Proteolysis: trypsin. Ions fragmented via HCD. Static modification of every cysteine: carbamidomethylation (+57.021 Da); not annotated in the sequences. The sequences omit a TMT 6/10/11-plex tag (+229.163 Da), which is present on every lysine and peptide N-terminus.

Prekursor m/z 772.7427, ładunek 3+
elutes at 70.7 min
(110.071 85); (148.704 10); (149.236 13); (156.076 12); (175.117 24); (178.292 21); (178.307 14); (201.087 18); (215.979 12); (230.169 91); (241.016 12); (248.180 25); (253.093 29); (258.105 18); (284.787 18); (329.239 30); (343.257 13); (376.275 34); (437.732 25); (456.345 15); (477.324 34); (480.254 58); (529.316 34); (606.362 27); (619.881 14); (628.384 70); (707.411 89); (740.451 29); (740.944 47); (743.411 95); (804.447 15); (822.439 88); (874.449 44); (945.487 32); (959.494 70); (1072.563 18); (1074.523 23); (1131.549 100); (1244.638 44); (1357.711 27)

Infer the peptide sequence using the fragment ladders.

The uncharged mass of the precursor at m/z 772.7427 (3+) is 2315.206 Da.

y ladder, read from the C-terminal end, beginning with water plus a proton (19.018):
y1 376.275: +357.257 = K(+229.16)
y2 477.324: +101.049 = T
y3 606.362: +129.038 = E
y4 707.411: +101.049 = T
y5 822.439: +115.028 = D
y6 959.494: +137.055 = H
From the end of the y ladder to the whole peptide (MH+): 1356.72 = a gap that this step does not resolve

Start at 1.007 (a proton) and follow the b series from the N-terminus:
b1 329.239: +328.232 = V with the terminal +229.16
b3 529.316: +200.077 = perhaps A + E (order unknown)
b4 628.384: +99.068 = V
b5 743.411: +115.027 = tentatively D
b6 874.449: +131.038 = M
b7 945.487: +71.038 = A
b8 1074.523: +129.036 = E
b9 1131.549: +57.026 = G
b10 1244.638: +113.089 = L/I
b11 1357.711: +113.073 = L/I

The steps fix V[200.077]V[115.027]MAEGLLHDTETK, where a mass stands for residues that they leave open. Each L may be isoleucine.

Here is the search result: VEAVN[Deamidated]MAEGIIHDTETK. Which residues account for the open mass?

200.077 = EA (calculated 200.080)
115.027 = N[Deamidated] (calculated 115.027)
Calculated mass 2315.208 Da; observed 2315.206 Da.

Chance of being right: 0.99
Fragment ions: imm. H at 110.071, int(EA) at 201.087, tag ion at 230.169, int(HD) at 253.093, int(AEG) at 258.105, b1+ at 329.239, y1+ at 376.275, y2+ at 477.324, y6++ at 480.254, b3+ at 529.316, y3+ at 606.362, b4+ at 628.384, y4+ at 707.411, b5+ at 743.411, y5+ at 822.439, b6+ at 874.449, b7+ at 945.487, y6+ at 959.494, b8+ at 1074.523, b9+ at 1131.549, b10+ at 1244.638, b11+ at 1357.711